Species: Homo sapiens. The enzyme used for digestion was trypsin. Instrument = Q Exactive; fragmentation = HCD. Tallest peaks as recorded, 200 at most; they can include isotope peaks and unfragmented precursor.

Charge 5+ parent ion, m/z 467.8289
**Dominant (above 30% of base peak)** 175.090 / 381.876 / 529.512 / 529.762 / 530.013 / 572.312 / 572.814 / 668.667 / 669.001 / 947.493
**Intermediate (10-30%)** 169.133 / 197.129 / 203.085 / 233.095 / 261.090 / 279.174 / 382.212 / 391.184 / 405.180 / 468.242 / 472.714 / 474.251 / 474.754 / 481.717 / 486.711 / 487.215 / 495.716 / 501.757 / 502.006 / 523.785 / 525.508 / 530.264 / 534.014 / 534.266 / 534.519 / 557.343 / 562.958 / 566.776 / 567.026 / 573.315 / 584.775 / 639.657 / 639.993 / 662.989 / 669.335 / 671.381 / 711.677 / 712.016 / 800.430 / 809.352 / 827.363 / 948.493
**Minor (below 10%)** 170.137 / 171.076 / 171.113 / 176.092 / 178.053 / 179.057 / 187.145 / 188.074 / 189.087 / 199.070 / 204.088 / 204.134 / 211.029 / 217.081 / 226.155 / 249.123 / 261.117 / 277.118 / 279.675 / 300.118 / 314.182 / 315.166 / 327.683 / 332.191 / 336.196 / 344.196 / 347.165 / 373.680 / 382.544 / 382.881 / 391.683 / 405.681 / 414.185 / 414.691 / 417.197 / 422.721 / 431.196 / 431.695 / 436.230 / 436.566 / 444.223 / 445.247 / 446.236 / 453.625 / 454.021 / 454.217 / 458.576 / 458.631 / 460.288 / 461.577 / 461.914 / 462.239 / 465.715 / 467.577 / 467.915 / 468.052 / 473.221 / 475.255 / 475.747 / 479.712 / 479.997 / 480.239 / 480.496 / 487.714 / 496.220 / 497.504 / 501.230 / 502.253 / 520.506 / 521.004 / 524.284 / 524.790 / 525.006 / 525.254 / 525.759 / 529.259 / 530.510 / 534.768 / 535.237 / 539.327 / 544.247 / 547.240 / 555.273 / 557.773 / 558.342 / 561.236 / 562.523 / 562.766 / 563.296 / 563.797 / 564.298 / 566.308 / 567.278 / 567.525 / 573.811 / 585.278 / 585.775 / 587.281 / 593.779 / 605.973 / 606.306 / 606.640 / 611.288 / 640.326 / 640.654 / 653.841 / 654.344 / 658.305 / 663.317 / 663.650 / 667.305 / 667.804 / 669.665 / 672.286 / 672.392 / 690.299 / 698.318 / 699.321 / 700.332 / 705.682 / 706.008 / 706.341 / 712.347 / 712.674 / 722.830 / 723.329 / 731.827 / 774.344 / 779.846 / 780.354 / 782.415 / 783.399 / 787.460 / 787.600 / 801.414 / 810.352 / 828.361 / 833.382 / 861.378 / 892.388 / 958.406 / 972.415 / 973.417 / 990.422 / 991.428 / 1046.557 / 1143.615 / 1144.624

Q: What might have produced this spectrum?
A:
1) AMESTESRHYPVFENPKQGK	99%

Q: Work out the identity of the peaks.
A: int(PV-CO) 169.13, int(PV-CO) isotope 170.14, int(ST-H2O) 171.08, a2 175.09, a2 isotope 176.09, int(ST) 189.09, int(PV) 197.13, int(ES-H2O) 199.07, b2 203.09, b2 isotope 204.09, y2 204.13, int(ES) 217.08, int(PK) 226.16, int(ME-CO) 233.10, int(FE-CO) 249.12, int(ME) 261.09, int(FE) 277.12, y5^2+ 279.17, y5^2+ isotope 279.68, y3-H2O 314.18, y3-NH3 315.17, y6-NH3^2+ 327.68, y3 332.19, y6^2+ 336.20, int(PVF) 344.20, y10^3+ 381.88, y10^3+ isotope 382.21, y10^3+ 2nd isotope 382.54, y10^3+ 3rd isotope 382.88, y11^3+ 436.23, y11^3+ isotope 436.57, y4 460.29, y8^2+ 474.25, y8^2+ isotope 474.75, y8^2+ 2nd isotope 475.26, y9^2+ 523.79, y9^2+ isotope 524.28, y9^2+ 2nd isotope 524.79, y5 557.34, y5 isotope 558.34, y14^3+ 562.96, y14^3+ isotope 563.30, y10^2+ 572.31, y10^2+ isotope 572.81, y10^2+ 2nd isotope 573.32, y10^2+ 3rd isotope 573.81, int(PVFEN) 587.28, y15^3+ 605.97, y15^3+ isotope 606.31, y15^3+ 2nd isotope 606.64, y16^3+ 639.66, y16^3+ isotope 639.99, y16^3+ 2nd isotope 640.33, y16^3+ 3rd isotope 640.65, y11^2+ 653.84, y11^2+ isotope 654.34, y17^3+ 668.67, y17^3+ isotope 669.00, y17^3+ 2nd isotope 669.34, y17^3+ 3rd isotope 669.67, y6 671.38, y18^3+ 711.68, y18^3+ isotope 712.02, y18^3+ 2nd isotope 712.35, y7-H2O 782.42, y7-NH3 783.40, y7 800.43, b8 892.39, y8 947.49, y8 isotope 948.49, y9 1046.56, y10 1143.62, y10 isotope 1144.62

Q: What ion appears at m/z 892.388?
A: The signal at m/z 892.388 corresponds to b8, namely the first 8 residues (AMESTESR), charge 1+.